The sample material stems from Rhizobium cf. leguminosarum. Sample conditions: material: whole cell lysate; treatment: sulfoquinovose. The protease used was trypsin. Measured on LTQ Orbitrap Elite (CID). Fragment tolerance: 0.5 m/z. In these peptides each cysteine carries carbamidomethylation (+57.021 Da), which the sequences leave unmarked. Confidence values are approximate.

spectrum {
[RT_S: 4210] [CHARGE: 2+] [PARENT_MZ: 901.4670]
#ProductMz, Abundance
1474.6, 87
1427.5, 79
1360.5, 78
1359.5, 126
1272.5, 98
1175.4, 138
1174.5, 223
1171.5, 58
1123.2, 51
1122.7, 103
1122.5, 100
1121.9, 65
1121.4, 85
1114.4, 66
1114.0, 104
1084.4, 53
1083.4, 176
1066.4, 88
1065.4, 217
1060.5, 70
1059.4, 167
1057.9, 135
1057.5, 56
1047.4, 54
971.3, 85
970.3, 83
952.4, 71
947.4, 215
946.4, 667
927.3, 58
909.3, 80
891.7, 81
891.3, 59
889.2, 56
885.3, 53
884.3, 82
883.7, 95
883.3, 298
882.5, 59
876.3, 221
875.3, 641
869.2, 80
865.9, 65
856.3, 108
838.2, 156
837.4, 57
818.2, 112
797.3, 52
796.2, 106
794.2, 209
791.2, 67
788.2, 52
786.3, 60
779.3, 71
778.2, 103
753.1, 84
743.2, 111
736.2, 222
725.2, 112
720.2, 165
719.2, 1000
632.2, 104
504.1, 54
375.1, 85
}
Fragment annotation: 375.1 -> y3; 504.1 -> y4; 632.2 -> y5; 719.2 -> y6; 720.2 -> y6 isotope; 725.2 -> b7-H2O; 743.2 -> b7; 794.2 -> y15²⁺; 818.2 -> y7; 838.2 -> b8-H2O; 856.3 -> b8; 875.3 -> y8; 876.3 -> y8 isotope; 909.3 -> b9-H2O; 927.3 -> b9; 946.4 -> y9; 947.4 -> y9 isotope; 1059.4 -> y10; 1060.5 -> y10 isotope; 1065.4 -> b11-H2O; 1083.4 -> b11; 1084.4 -> b11 isotope; 1174.5 -> y11; 1175.4 -> y11 isotope; 1359.5 -> y13; 1360.5 -> y13 isotope; 1427.5 -> b14; 1474.6 -> y14
Rank 1: ITIDGQDIAGVSQESLR
ID confidence: 99%
Modified residues: none
Elemental formula: C75H128N22O29
Calculated monoisotopic mass: 1800.9218 Da
Precursor mass error: -1.3 ppm
Matched intensity: 64%
Cleavages seen: 12 of 16
Measured neutral mass: 1800.919 Da
Stretches of unproven order: I1-T2, G5-Q6, S15-R17